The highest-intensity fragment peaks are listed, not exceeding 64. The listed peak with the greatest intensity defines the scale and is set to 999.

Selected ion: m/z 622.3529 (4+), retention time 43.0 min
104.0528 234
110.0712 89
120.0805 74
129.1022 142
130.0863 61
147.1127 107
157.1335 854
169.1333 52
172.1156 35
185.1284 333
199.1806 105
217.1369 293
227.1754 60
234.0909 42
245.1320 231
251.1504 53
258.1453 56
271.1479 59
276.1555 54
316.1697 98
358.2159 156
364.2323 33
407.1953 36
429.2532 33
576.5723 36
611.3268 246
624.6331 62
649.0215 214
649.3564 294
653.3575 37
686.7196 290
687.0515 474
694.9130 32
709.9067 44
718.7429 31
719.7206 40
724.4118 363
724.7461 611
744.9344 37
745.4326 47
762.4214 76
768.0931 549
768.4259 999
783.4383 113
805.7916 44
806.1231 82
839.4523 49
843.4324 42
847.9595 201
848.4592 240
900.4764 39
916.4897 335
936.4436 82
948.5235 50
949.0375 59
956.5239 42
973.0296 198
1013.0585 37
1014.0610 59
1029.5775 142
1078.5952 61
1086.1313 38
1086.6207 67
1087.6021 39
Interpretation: ALMLLLHEFLKKRLNQMMEK [99%]
PTMs: none; Formula: C112H192N30O27S3; Calculated mass: 2485.3735 Da; Error: +3.6 ppm; Matched intensity: 88%; Bonds covered: 13 of 19; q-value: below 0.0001; Precursor neutral mass: 2485.382 Da; Order taken from the database: K11-M17
Marked peaks: 147.11: y1+, 276.16: y2+, 407.20: y3+, 653.36: y10++, 709.91: y11++, 783.44: y12++, 847.96: y13++, 916.49: y14++, 611.33: y14+++, 973.03: y15++, 649.02: y15+++, 1029.58: y16++, 686.72: y16+++, 724.41: y17+++, 768.09: y18+++, 805.79: y19+++, 185.13: b2+, 316.17: b3+, 429.25: b4+, 129.10: y1-H2O+, 130.09: y1-NH3+, 258.15: y2-H2O+, 839.45: y13-NH3++, 157.13: a2+, 199.18: internal LL-CO, 217.14: internal LM-CO, 227.18: internal LL, 245.13: internal LM, 251.15: internal LH, 358.22: internal LML, 364.23: internal LLH, 104.05: imm. M, 110.07: imm. H, 120.08: imm. F, 649.36: y15+++ 13C, 687.05: y16+++ 13C, 724.75: y17+++ 13C, 768.43: y18+++ 13C, 806.12: y19+++ 13C, 848.46: y13++ 13C

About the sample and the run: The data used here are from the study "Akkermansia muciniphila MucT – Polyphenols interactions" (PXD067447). Species of origin: Akkermansia muciniphila ATCC BAA-835. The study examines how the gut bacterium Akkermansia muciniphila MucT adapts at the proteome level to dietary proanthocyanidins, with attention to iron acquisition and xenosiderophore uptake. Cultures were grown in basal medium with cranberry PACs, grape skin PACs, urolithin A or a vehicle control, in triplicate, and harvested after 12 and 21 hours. Recorded for this sample: strain: MucT (ATCC BAA-835); material: cells; medium: basal medium; treatment: vehicle control; time: 12 h. Digestion: trypsin. How were the spectra acquired? On Orbitrap Exploris 480, using HCD.